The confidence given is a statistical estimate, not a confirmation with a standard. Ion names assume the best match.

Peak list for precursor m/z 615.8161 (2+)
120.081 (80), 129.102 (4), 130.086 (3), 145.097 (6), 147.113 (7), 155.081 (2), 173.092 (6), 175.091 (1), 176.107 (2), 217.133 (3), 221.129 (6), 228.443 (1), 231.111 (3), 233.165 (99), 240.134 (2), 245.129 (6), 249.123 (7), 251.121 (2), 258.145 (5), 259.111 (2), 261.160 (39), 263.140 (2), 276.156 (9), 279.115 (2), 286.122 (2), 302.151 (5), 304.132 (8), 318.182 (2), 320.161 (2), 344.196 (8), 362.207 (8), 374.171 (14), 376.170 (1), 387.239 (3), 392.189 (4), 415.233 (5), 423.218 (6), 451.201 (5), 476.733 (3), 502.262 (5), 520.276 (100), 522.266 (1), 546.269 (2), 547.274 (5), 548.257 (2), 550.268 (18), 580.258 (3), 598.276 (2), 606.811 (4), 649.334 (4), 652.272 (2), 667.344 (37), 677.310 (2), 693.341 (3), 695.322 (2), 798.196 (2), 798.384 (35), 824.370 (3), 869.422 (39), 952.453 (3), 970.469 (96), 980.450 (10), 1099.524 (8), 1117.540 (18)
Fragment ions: 147.113 y1; 276.156 y2; 520.276 y4; 667.344 y5; 798.384 y6; 869.422 y7; 970.469 y8; 1117.540 y9; 261.160 b2; 362.207 b3; 129.102 y1-18; 130.086 y1-17; 258.145 y2-18; 502.262 y4-18; 649.334 y5-18; 952.453 y8-18; 476.733 y8-18^2; 1099.524 y9-18; 550.268 y9-18^2; 344.196 b3-18; 415.233 b4-18; 546.269 b5-18; 693.341 b6-18; 233.165 a2; 606.811 precursor-18^2; 145.097 int(TA-28); 155.081 int(TA-18); 173.092 int(TA); 217.133 int(FP-28); 221.129 int(FT-28); 231.111 int(FT-18); 245.129 int(FP); 249.123 int(FT); 251.121 int(MF-28); 279.115 int(MF); 286.122 int(TAM-18); 302.151 int(FTA-18); 304.132 int(TAM); 320.161 int(FTA); 374.171 int(PFE); 376.170 int(MFP); 451.201 int(FTAM); 120.081 F immonium
Sequences that fit:
#1 IFTAMFPFEK [0.99]
Modified residues: none
Elemental formula: C61H87N11O14S
Bond coverage: 8 of 9
Protein: Integrin subunit alpha D (Itgam, A0A0G2K4L8)
Protein positions: 760-769
Protein's organism: Rattus norvegicus
Neutral mass: 1229.618 Da

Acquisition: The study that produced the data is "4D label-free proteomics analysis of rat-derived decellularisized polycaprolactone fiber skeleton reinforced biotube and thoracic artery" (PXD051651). The sample was taken from Rattus norvegicus. The sample: material: decellularized polycaprolactone fiber reinforced biotube. enzyme=trypsin. Which instrument and fragmentation? Orbitrap Fusion and HCD.